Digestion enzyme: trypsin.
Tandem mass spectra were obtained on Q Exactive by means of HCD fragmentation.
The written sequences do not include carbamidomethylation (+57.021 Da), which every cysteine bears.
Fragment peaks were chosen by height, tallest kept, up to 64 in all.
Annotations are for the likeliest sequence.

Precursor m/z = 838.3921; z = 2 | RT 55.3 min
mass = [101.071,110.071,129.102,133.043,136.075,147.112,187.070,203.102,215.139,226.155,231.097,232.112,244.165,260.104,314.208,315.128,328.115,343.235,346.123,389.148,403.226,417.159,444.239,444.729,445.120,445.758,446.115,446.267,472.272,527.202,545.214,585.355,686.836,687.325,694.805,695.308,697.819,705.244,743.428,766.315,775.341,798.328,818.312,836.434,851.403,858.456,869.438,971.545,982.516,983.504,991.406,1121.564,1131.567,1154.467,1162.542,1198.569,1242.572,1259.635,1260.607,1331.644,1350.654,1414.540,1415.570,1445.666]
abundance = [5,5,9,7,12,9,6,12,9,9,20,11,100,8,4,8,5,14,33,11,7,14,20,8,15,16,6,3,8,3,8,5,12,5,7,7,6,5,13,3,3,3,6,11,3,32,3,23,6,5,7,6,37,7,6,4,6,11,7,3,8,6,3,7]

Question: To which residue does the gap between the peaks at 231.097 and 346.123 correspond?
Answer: Taking the difference yields 115.026, in agreement with aspartate (D), residue mass 115.027.

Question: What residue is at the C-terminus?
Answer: It is lysine (K).

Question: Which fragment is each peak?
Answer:
* 147.112 = y1 +K
* 244.165 = y2 +P
* 343.235 = y3 +V
* 472.272 = y4 +E
* 585.355 = y5 +I
* 743.428 = y7 +GT
* 858.456 = y8 +D
* 971.545 = y9 +I
* 1131.567 = y10 +C
* 1259.635 = y11 +Q
* 1445.666 = y13 +DA
* 231.097 = b2 +TE
* 346.123 = b3 +D
* 417.159 = b4 +A
* 545.214 = b5 +Q
* 705.244 = b6 +C
* 129.102 = y1-18
* 226.155 = y2-18
* 328.115 = b3-18
* 527.202 = b5-18
* 203.102 = a2
* 187.070 = int(DA)
* 215.139 = int(TI)
* 315.128 = int(DAQ)
* 389.148 = int(CID)
* 101.071 = imm(Q)
* 133.043 = imm(C(cam))

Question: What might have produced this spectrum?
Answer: {"TEDAQCIDGTIEVPK": "almost certain"}